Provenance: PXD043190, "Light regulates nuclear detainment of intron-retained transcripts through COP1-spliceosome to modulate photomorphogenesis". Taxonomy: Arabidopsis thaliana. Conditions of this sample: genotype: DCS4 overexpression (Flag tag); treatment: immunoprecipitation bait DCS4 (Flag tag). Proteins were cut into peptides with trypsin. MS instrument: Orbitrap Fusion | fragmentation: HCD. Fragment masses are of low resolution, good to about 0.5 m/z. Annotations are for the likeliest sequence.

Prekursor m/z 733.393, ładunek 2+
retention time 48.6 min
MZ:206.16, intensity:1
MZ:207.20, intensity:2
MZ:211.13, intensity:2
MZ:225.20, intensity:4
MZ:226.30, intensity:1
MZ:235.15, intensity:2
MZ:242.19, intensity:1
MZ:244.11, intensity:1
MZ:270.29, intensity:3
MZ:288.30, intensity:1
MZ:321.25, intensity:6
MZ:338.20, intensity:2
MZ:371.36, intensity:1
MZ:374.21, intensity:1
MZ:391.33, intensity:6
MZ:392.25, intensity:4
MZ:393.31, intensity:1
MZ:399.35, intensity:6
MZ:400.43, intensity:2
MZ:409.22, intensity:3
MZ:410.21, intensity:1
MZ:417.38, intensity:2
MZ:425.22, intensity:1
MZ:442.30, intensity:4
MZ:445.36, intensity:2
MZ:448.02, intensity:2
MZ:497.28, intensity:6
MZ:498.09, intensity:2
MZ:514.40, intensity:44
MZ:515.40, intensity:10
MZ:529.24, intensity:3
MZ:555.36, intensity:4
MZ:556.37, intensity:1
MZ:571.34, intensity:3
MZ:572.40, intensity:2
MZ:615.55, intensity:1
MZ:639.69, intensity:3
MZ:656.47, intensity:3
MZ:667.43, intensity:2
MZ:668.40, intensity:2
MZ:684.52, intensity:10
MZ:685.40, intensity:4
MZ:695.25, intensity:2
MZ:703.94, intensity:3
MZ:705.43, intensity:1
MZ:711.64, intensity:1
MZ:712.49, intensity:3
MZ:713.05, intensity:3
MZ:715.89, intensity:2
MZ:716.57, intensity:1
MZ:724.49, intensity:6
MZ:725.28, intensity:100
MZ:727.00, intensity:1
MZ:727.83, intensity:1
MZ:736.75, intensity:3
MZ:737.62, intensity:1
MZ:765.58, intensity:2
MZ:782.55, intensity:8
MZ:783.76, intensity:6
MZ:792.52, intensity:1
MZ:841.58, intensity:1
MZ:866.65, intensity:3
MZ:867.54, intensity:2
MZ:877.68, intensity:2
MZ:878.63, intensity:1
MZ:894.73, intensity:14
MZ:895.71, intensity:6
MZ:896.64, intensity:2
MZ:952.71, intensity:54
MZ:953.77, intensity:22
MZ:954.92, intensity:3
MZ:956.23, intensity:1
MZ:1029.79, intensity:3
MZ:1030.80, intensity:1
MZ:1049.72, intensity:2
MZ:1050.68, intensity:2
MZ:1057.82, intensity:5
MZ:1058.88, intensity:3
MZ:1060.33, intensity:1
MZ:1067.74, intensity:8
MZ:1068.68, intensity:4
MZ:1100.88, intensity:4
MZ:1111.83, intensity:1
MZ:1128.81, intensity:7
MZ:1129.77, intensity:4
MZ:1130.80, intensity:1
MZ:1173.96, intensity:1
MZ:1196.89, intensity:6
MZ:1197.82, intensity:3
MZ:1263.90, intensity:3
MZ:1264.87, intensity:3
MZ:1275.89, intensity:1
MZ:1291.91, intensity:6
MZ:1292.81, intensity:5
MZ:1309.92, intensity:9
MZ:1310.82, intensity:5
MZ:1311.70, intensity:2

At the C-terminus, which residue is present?
Arginine, i.e. R.

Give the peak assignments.
952.71 = y8, 514.40 = b4, 953.77 = y8 13C, 894.73 = b8, 684.52 = b6, 515.40 = b4 13C, 1309.92 = y11, 1067.74 = y9, 782.55 = y6, 1128.81 = b10, 321.25 = y2-NH3, 399.35 = b3, 1196.89 = y10, 1310.82 = y11 13C, 1057.82 = b9, 555.36 = y4-NH3, 1129.77 = b10 13C, 685.40 = b6 13C, 1068.68 = y9 13C, 1263.90 = a11, 1058.88 = b9 13C, 270.29 = b2, 1029.79 = a9, 1197.82 = y10 13C, 866.65 = a8, 571.34 = b5, 765.58 = y6-NH3, 400.43 = b3 13C, 556.37 = y4-NH3 13C

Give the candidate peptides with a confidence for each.
RLEDGLPIYAYR
Certainty: secure, 99%